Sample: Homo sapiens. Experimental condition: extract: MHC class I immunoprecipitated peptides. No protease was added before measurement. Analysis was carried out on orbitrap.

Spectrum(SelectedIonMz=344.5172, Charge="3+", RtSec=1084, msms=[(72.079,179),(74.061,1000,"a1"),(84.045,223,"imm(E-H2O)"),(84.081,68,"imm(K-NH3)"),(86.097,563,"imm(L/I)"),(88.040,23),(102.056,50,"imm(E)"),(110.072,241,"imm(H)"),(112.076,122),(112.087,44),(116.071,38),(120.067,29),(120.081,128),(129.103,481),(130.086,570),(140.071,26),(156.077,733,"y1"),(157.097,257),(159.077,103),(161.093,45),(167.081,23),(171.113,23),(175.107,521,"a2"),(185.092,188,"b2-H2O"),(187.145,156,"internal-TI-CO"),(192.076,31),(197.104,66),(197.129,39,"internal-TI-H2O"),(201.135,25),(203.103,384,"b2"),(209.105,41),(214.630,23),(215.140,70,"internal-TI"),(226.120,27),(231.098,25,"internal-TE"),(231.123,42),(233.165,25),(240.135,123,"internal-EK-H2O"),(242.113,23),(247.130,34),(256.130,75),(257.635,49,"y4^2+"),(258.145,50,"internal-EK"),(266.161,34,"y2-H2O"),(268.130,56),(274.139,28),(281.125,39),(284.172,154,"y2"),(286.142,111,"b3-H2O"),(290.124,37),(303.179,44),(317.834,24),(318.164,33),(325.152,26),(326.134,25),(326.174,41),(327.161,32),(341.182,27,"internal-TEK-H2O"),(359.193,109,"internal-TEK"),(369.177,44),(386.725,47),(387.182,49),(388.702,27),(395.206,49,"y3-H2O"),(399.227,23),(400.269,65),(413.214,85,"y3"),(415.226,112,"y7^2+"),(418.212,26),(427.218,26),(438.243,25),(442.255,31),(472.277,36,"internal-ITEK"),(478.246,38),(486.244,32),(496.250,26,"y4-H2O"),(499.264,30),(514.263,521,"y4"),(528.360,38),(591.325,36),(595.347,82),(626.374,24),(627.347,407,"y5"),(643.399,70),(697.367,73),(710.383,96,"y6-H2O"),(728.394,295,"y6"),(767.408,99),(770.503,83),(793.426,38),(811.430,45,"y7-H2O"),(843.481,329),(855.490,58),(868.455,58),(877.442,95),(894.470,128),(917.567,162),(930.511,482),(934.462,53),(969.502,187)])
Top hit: TTTTITEKH (prob. 99%)
Mods: none
Theoretical neutral mass: 1030.5295 Da
Intensity explained: 55%
Backbone bonds with an ion: 7 of 8
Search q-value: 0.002
Species: Homo sapiens
Neutral mass: 1030.530 Da